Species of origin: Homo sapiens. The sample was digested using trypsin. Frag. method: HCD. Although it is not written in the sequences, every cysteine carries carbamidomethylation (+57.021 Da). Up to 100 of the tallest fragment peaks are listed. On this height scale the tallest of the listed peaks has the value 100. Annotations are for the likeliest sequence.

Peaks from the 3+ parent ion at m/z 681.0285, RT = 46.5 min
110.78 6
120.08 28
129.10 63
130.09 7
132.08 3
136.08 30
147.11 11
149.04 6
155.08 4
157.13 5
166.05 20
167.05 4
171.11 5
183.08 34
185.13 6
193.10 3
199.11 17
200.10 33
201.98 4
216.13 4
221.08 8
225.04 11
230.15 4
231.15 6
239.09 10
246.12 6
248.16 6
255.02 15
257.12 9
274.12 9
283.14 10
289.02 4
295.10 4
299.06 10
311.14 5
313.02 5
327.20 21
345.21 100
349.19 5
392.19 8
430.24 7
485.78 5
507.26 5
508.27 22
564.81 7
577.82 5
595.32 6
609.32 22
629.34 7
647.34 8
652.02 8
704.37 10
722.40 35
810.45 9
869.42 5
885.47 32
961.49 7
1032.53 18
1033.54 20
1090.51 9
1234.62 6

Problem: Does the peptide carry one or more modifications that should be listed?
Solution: No reportable modification.

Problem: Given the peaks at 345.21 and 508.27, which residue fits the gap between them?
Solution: A difference of 163.06 is observed; it matches tyrosine (Y), residue mass 163.06.

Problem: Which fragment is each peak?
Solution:
- y1+ +K, 147.11
- y2+ +T, 248.16
- y3+ +P, 345.21
- y4+ +Y, 508.27
- y5+ +T, 609.32
- y6+ +L, 722.40
- y7+ +Y, 885.47
- y8+ +F, 1032.53
- b2+ +AQ, 200.10
- b3+ +G, 257.12
- b6+ +YKV, 647.34
- y1-H2O+, 129.10
- y1-NH3+, 130.09
- y2-H2O+, 230.15
- y3-H2O+, 327.20
- b2-NH3+, 183.08
- b6-H2O+, 629.34
- int. PT-CO, 171.11
- int. PT, 199.11
- int. SK, 216.13
- int. FY-CO, 283.14
- int. FY, 311.14
- int. GYK, 349.19
- imm F, 120.08
- imm Y, 136.08
- y8+ isotope, 1033.54

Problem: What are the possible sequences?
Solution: AQGYKVFSKFYLTYPTK
Est. probability: 99%

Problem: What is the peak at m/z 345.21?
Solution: m/z 345.21 corresponds to y3+, i.e. the last 3 residues (PTK), charge 1+.